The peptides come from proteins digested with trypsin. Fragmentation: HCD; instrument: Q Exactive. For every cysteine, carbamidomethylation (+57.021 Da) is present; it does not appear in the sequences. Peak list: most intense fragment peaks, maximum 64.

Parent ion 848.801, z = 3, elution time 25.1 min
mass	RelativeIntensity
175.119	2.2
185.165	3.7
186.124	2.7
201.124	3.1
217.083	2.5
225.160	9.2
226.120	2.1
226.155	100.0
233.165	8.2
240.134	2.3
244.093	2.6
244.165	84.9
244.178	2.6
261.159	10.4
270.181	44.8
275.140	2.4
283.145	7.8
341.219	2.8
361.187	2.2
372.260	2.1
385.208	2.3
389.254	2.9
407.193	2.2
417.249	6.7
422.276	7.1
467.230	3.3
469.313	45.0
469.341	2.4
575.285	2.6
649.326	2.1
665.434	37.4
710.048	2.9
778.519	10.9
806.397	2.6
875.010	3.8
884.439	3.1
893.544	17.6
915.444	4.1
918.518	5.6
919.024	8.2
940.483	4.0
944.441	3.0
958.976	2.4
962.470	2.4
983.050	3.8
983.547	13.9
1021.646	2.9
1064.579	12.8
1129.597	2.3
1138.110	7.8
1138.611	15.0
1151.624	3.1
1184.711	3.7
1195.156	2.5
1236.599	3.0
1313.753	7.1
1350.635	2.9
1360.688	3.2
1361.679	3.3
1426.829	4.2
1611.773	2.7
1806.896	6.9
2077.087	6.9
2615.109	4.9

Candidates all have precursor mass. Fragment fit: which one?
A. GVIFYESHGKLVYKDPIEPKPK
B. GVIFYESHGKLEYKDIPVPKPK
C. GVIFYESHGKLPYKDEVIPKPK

Final answer: B, GVIFYESHGKLEYKDIPVPKPK.

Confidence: 99%
Peak assignments:
- 244.165: y2
- 372.260: y3
- 469.313: y4
- 665.434: y6
- 778.519: y7
- 893.544: y8
- 1021.646: y9
- 1184.711: y10
- 1313.753: y11
- 1426.829: y12
- 875.010: y15++
- 918.518: y16++
- 983.050: y17++
- 1064.579: y18++
- 1138.110: y19++
- 270.181: b3
- 417.249: b4
- 467.230: b8++
- 1360.688: b12
- 940.483: b16++
- 226.155: y2-H2O
- 1129.597: y19-NH3++
- 915.444: b8-H2O
- 389.254: a4
- 186.124: int. GK
- 217.083: int. ES
- 233.165: int. IF-CO
- 261.159: int. IF
- 407.193: int. YKD
- 422.276: int. PVPK
- 919.024: y16++ M+1
- 1138.611: y19++ M+1